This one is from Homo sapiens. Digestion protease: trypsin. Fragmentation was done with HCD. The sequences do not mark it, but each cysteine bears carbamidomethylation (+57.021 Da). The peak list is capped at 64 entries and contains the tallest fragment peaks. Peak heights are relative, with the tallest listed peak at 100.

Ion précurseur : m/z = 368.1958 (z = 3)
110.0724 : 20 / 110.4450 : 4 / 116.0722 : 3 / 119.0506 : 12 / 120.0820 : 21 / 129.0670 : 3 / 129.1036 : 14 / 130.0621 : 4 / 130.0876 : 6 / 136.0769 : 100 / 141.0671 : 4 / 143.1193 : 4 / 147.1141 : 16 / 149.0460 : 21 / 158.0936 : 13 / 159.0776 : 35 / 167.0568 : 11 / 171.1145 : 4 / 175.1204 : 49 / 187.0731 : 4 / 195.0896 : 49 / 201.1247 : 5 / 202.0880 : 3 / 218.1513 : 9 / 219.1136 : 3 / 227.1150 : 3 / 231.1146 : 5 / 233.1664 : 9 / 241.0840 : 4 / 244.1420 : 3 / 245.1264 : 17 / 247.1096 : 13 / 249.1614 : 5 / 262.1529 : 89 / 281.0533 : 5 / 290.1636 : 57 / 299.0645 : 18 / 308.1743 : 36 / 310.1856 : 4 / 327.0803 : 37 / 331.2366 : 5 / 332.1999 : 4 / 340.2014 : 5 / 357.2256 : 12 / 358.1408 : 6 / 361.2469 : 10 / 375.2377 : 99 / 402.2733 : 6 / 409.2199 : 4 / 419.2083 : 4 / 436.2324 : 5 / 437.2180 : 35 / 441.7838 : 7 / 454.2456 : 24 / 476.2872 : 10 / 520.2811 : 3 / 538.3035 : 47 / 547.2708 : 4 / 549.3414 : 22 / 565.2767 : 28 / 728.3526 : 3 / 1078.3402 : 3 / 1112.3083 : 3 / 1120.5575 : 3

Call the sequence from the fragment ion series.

Precursor at m/z 368.1958 and 3+, hence neutral mass 1101.566 Da.

Reading the y ions from the C-terminus, with water plus a proton (19.018) as the start:
y1 175.1204: +156.1026 = R
y2 262.1529: +87.0325 = S
y3 375.2377: +113.0848 = L/I
y4 538.3035: +163.0658 = Y
Gap from the last y ion to MH+: 564.27 = a gap (residues unknown)

From a start of one proton (1.007), the b ions read from the N-terminal end:
b2 195.0896: +194.0823 = a gap consistent with G + H
b3 308.1743: +113.0847 = L/I
b4 437.2180: +129.0437 = E
b5 565.2767: +128.0587 = Q

What the steps support is [194.0823]LEQYLSR; they leave the rest open. Mass does not tell L from I, so L stands for either.

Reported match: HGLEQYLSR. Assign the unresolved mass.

The gap of 194.0823 is HG, calculated 194.080.
The peptide's calculated mass is 1101.557 Da.

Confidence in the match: very high, 99%
Peak annotations: imm. H (110.0724); imm. Y (136.0769); GL-CO internal (143.1193); y1-NH3 (158.0936); GL internal (171.1145); y1 (175.1204); b2 (195.0896); LS internal (201.1247); b4 2+ (219.1136); y2-H2O (244.1420); y2-NH3 (245.1264); y2 (262.1529); b3-H2O (290.1636); b3 (308.1743); y3-H2O (357.2256); y3 (375.2377); a4 (409.2199); b4-H2O (419.2083); b4 (437.2180); y4 (538.3035); b5-H2O (547.2708); b5 (565.2767)